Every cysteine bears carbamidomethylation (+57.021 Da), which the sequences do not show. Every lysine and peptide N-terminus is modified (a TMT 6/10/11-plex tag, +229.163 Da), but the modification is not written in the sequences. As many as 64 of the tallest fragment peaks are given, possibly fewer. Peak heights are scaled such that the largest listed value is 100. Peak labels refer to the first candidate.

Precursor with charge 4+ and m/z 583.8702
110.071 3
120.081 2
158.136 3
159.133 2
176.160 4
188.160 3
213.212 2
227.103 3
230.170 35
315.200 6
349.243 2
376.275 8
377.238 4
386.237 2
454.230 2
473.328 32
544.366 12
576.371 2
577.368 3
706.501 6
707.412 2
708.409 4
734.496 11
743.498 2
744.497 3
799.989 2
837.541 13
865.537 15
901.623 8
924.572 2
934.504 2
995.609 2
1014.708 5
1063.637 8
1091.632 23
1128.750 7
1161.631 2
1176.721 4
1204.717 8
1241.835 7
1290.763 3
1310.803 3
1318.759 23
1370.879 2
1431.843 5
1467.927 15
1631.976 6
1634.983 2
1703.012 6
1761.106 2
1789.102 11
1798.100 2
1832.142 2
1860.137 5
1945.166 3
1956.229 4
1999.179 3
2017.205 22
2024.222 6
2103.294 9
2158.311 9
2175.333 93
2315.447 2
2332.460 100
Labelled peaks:
mz,ion
2332.460,p
230.170,whole tag
473.328,y2
1318.759,b7
1091.632,b5
1467.927,y9
865.537,b3
837.541,a3
544.366,y3
1789.102,b9
734.496,b2
1204.717,b6
376.275,y1
901.623,y4
1063.637,a5
1241.835,y7
1128.750,y6
706.501,a2
1860.137,b10
1431.843,b8
1014.708,y5
1176.721,a6
377.238,b1
1956.229,y11
1290.763,a7
349.243,a1
924.572,int PEINIK
1832.142,a10
1761.106,a9
799.989,y10++
1370.879,y8
120.081,imm(F)
454.230,int PEIN
Rank 1: FKMPEINIKAPK
Confidence: 99%
Precursor mass error: -0.3 ppm | Intensity explained: 65% | Bonds covered: 11 of 11 | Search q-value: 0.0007 | Protein match: Neuroblast differentiation-associated protein AHNAK (AHNAK, Q09666)

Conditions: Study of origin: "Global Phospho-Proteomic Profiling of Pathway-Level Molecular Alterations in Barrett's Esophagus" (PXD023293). Sample source (organism): Homo sapiens. Sample conditions: material: esophageal biopsy; multiplexed: Barrett's esophagus, paired adjacent normal and non-Barrett's control biopsies. The digest was prepared with trypsin. The instrument in this experiment was Q Exactive HF-X. Charge deconvolution was applied to those fragments whose charge was readable.